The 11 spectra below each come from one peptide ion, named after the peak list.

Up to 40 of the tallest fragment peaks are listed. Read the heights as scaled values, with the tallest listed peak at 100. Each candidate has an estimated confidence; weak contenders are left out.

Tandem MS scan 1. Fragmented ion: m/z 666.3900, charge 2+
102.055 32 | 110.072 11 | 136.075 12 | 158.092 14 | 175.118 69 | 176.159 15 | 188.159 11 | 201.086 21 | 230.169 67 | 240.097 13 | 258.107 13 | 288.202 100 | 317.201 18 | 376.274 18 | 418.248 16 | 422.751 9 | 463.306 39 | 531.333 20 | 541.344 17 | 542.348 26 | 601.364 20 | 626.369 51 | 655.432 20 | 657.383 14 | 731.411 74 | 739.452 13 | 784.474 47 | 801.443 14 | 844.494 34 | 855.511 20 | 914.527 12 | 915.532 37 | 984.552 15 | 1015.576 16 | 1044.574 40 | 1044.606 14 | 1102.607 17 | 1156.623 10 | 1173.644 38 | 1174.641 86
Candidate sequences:
  (tmt)-STLAELAEIR | 99%
Modified residues: a TMT 6/10/11-plex tag on the N-terminus
Theoretical neutral mass: 1330.7659 Da
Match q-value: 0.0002
Source protein: Ribosome-recycling factor, mitochondrial (NEMVEDRAFT_v1g103700, A7S3V4)
Order taken from the database: A4-E5
Labelled peaks: y2 288.202, b5 731.411, y1 175.118, cleaved tag 230.169, b8 1044.574, b7 915.532, b6 844.494, imm(E) 102.055, internal AE 201.086, y5 601.364, b3 531.333, b1 317.201, b2 418.248, y9 1015.576, precursor-H2O++ 657.383, y1-NH3 158.092, y7 801.443, y8 914.527

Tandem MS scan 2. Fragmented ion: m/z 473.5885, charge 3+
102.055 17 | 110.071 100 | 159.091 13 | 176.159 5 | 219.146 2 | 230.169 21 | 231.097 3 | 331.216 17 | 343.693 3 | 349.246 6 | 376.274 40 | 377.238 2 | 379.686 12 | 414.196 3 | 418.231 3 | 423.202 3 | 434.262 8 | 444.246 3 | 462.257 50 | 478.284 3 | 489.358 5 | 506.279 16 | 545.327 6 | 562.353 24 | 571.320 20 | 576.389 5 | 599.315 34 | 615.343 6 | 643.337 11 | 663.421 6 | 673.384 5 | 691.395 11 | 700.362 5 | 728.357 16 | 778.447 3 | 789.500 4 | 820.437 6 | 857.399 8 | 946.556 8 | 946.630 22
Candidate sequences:
  (tmt)-TMHEEWK(tmt) | 99%
Modified residues: a TMT 6/10/11-plex tag on the N-terminus and a TMT 6/10/11-plex tag on K7
Theoretical neutral mass: 1417.7430 Da
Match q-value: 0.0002
Source protein: Signal transducer and activator of transcription (NEMVEDRAFT_v1g241935, A7S084)
Order taken from the database: none
Labelled peaks: imm(H) 110.071, b2 462.257, y1 376.274, b3 599.315, y2 562.353, cleaved tag 230.169, a3 571.320, imm(E) 102.055, b1 331.216, b4 728.357, imm(W) 159.091, y3 691.395, a2 434.262, b5 857.399, y2-NH3 545.327, y4 820.437, a4 700.362, y3-H2O 673.384, b2-H2O 444.246

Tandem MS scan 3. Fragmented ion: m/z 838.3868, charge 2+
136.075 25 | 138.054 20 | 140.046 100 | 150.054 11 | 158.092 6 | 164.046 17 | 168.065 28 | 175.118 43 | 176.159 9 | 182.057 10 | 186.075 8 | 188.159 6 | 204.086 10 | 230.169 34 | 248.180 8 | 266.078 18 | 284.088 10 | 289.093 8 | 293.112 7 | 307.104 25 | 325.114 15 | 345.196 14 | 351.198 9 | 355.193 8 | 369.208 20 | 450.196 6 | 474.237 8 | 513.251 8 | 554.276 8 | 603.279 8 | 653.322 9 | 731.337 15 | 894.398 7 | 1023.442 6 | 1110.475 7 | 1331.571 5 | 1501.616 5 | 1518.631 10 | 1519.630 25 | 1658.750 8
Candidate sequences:
  (tmt)-DEEQYESVYER | 99%
Modified residues: a TMT 6/10/11-plex tag on the N-terminus
Theoretical neutral mass: 1674.7576 Da
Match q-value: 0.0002
Source protein: L-type lectin-like domain-containing protein (NEMVEDRAFT_v1g129670, A7SS96)
Order taken from the database: V8-E10
Labelled peaks: y1 175.118, cleaved tag 230.169, imm(Y) 136.075, b4 731.337, b1 345.196, y5 653.322, b3 603.279, b2 474.237, b5 894.398, b7 1110.475, b6 1023.442, y3-NH3 450.196, y1-NH3 158.092, y10 1331.571

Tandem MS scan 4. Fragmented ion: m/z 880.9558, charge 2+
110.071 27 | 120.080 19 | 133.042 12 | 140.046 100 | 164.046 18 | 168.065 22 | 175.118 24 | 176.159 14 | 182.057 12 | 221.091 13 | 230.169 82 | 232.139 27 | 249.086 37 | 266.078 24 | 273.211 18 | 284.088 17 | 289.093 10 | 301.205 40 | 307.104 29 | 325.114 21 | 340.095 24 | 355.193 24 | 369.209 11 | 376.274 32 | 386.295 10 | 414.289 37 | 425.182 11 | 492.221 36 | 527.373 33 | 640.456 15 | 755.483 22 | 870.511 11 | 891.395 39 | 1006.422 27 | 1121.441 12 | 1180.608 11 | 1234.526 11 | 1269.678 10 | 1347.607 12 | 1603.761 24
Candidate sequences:
  (tmt)-ALLLDDGNLDMEGR | 99%
Modified residues: a TMT 6/10/11-plex tag on the N-terminus
Theoretical neutral mass: 1759.8977 Da
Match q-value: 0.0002
Source protein: AAA+ ATPase domain-containing protein (NEMVEDRAFT_v1g244806, A7SF03)
Order taken from the database: G7-D10, M11-E12
Labelled peaks: cleaved tag 230.169, b1 301.205, y8 891.395, b2 414.289, y4 492.221, b3 527.373, y9 1006.422, y2 232.139, y1 175.118, b5 755.483, a1 273.211, b4 640.456, y12 1347.607, y10 1121.441, b6 870.511, y11 1234.526, b10 1269.678, a2 386.295

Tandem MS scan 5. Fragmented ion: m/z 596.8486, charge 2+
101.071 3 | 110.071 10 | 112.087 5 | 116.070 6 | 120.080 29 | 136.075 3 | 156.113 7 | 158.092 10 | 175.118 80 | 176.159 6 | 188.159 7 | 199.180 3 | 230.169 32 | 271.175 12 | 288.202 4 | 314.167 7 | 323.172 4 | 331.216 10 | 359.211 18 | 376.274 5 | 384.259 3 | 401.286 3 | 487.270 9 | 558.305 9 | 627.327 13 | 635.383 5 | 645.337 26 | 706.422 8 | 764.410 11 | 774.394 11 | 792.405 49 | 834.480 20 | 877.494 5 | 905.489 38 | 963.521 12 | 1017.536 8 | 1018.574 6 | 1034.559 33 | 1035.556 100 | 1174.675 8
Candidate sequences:
  (tmt)-EQASFLIR | 99%
Modified residues: a TMT 6/10/11-plex tag on the N-terminus
Theoretical neutral mass: 1191.6815 Da
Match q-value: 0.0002
Source protein: VWFA domain-containing protein (NEMVEDRAFT_v1g207953, A7S7E3)
Order taken from the database: none
Labelled peaks: y1 175.118, b5 792.405, b6 905.489, cleaved tag 230.169, imm(F) 120.080, b4 645.337, y7 834.480, b1 359.211, b4-H2O 627.327, y2-NH3 271.175, a5 764.410, b5-H2O 774.394, y1-NH3 158.092, a1 331.216, b2 487.270, b3 558.305, y6 706.422, b7 1018.574, y5 635.383, a6 877.494, imm(R-NH3) 112.087, y2 288.202, imm(Q) 101.071, y3-NH3 384.259, y3 401.286

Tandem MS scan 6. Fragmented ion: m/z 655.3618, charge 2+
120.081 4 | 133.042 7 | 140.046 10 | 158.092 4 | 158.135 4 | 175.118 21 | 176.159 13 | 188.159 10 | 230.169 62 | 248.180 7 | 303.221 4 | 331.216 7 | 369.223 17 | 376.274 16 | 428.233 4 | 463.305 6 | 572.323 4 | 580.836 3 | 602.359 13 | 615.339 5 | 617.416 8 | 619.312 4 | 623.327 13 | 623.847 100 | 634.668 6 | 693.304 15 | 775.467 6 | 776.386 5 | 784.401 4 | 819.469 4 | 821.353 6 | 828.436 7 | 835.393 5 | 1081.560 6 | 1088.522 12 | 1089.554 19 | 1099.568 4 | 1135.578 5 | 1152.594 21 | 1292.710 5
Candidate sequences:
  (tmt)-TC(cam)SDQLK(tmt) | 90%
Modified residues: a TMT 6/10/11-plex tag on the N-terminus, carbamidomethylation on C2 and a TMT 6/10/11-plex tag on K7
Theoretical neutral mass: 1308.7113 Da
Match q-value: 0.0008
Source protein: Chitin-binding type-2 domain-containing protein (NEMVEDRAFT_v1g214761, A7SN02)
Order taken from the database: S3-D4, Q5-L6
Labelled peaks: cleaved tag 230.169, y1 376.274, b4 693.304, y3 617.416, imm(C(cam)) 133.042, b1 331.216, y5 819.469, a1 303.221

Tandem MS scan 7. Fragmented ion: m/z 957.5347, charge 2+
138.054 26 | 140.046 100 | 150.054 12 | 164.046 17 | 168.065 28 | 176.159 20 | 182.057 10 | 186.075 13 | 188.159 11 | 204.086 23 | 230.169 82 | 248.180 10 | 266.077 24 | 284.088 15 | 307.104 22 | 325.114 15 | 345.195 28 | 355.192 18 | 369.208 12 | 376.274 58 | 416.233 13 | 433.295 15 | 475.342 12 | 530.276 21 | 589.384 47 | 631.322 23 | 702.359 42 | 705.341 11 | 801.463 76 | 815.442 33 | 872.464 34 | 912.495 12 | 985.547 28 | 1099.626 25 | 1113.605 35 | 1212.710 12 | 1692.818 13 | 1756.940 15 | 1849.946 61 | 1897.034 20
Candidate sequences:
  (tmt)-DANTALGLQPDNVK(tmt) | 99%
Modified residues: a TMT 6/10/11-plex tag on the N-terminus and a TMT 6/10/11-plex tag on K14
Theoretical neutral mass: 1913.0624 Da
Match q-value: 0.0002
Source protein: RNA-polymerase II-associated protein 3-like C-terminal domain-containing protein (NEMVEDRAFT_v1g248100, A7SYL2)
Order taken from the database: P10-D11
Labelled peaks: cleaved tag 230.169, y5 801.463, y1 376.274, y3 589.384, b5 702.359, b9 1113.605, b7 872.464, b6 815.442, b8 985.547, b1 345.195, y8 1099.626, b4 631.322, b3 530.276, b2 416.233, y2 475.342, y6-NH3 912.495, y9 1212.710

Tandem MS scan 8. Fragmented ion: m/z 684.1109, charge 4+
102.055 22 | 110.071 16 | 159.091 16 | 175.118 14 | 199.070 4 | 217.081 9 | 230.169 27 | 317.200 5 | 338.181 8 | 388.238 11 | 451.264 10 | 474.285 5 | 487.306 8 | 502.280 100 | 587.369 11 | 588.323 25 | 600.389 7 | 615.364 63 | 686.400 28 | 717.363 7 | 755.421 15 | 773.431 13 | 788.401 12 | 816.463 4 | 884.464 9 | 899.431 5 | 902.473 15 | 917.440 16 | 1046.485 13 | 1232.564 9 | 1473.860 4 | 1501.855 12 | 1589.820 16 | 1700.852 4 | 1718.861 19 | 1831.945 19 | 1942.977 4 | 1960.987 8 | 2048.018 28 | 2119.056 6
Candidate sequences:
  (tmt)-SANLASELEK(tmt)WEEAEHLYR | 99%
Modified residues: a TMT 6/10/11-plex tag on the N-terminus and a TMT 6/10/11-plex tag on K10
Theoretical neutral mass: 2732.4175 Da
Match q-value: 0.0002
Source protein: Tetratricopeptide repeat protein 19, mitochondrial (NEMVEDRAFT_v1g240214, A7RRN8)
Order taken from the database: none
Labelled peaks: b3 502.280, b4 615.364, b5 686.400, y14 2048.018, cleaved tag 230.169, y4 588.323, imm(E) 102.055, y11 1718.861, y12 1831.945, y10 1589.820, imm(H) 110.071, imm(W) 159.091, y7 917.440, b6-H2O 755.421, b7 902.473, y1 175.118, b6 773.431, y8 1046.485, b10 1501.855, y6 788.401, a4 587.369, b2 388.238, y3 451.264, b7-H2O 884.464, internal SE 217.081, y9 1232.564, internal EK(tmt) 487.306, y2 338.181, y13 1960.987, y5 717.363, internal LEK(tmt) 600.389, y15 2119.056, a3 474.285, b1 317.200, y7-H2O 899.431, internal SE-H2O 199.070, y11-H2O 1700.852, a10 1473.860, y13-H2O 1942.977

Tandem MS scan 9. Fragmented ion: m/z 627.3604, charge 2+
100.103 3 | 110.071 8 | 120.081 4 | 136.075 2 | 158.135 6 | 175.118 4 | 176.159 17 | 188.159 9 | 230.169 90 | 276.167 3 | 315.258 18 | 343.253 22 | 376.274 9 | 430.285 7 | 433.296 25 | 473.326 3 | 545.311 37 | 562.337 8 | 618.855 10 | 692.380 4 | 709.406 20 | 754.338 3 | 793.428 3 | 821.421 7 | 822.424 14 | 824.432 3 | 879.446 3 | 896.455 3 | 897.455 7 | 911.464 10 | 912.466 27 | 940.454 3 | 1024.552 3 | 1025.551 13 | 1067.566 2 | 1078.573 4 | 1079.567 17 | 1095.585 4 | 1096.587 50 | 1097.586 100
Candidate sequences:
  (tmt)-LSDFEGK(tmt) | 99%
Modified residues: a TMT 6/10/11-plex tag on the N-terminus and a TMT 6/10/11-plex tag on K7
Theoretical neutral mass: 1252.7069 Da
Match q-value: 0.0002
Source protein: thioredoxin-dependent peroxiredoxin (NEMVEDRAFT_v1g188090, A7SC77)
Order taken from the database: none
Labelled peaks: cleaved tag 230.169, b3 545.311, y2 433.296, b1 343.253, y4 709.406, a1 315.258, y6 911.464, y1 376.274, y3 562.337, b2 430.285, b5 821.421, imm(F) 120.081, b4 692.380, y5 824.432, a5 793.428

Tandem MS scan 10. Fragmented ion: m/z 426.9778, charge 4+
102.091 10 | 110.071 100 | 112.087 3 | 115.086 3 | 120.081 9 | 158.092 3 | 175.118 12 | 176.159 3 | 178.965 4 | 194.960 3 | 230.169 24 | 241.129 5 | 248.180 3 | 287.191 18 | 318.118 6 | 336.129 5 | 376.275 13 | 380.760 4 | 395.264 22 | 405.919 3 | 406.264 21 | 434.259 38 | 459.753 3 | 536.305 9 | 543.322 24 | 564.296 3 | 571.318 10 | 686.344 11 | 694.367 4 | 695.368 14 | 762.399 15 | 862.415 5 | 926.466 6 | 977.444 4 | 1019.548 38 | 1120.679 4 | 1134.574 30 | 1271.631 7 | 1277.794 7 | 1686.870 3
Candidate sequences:
  (tmt)-GFHDTRPEC(cam)K(tmt) | 99%
Modified residues: a TMT 6/10/11-plex tag on the N-terminus, carbamidomethylation on C9 and a TMT 6/10/11-plex tag on K10
Theoretical neutral mass: 1703.8819 Da
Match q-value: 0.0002
Source protein: MMS19 nucleotide excision repair protein (NEMVEDRAFT_v1g212030, A7SGP8)
Order taken from the database: P7-E8
Labelled peaks: imm(H) 110.071, b2 434.259, y6 1019.548, y7 1134.574, a3 543.322, cleaved tag 230.169, a2 406.264, b1 287.191, y4 762.399, y1 376.275, b4 686.344, b3 571.318, imm(F) 120.081, y2 536.305, y8 1271.631, b6-NH3 926.466, imm(R-NH3) 112.087, y5++ 459.753

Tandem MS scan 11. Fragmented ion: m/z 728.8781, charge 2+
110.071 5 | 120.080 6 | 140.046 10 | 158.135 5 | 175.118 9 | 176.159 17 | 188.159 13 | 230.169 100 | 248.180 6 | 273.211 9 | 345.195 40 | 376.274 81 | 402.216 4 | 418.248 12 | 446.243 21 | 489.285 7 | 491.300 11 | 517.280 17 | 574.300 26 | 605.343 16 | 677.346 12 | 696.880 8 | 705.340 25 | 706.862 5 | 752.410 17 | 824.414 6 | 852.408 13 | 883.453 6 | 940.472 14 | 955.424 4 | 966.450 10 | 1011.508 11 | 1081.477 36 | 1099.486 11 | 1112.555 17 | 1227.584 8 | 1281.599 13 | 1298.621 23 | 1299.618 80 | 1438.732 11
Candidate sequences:
  (tmt)-DTAGMFNDK(tmt) | 99%
Modified residues: a TMT 6/10/11-plex tag on the N-terminus and a TMT 6/10/11-plex tag on K9
Theoretical neutral mass: 1455.7434 Da
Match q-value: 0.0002
Order taken from the database: none
Labelled peaks: cleaved tag 230.169, y1 376.274, b1 345.195, b8 1081.477, b4 574.300, b5 705.340, b2 446.243, y4 752.410, y8 1112.555, b3 517.280, y3 605.343, y6 940.472, b6 852.408, a5 677.346, a2 418.248, y2 491.300, y7 1011.508, b7 966.450, a3 489.285, y5 883.453, a6 824.414, imm(F) 120.080

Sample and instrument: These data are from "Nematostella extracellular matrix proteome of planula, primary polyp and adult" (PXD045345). The origin of the sample is Nematostella vectensis. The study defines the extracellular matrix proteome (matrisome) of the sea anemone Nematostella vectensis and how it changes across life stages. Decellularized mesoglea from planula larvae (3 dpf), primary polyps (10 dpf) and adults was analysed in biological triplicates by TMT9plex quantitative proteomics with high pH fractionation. Peptides were produced with trypsin as the protease. Data acquired on Q Exactive.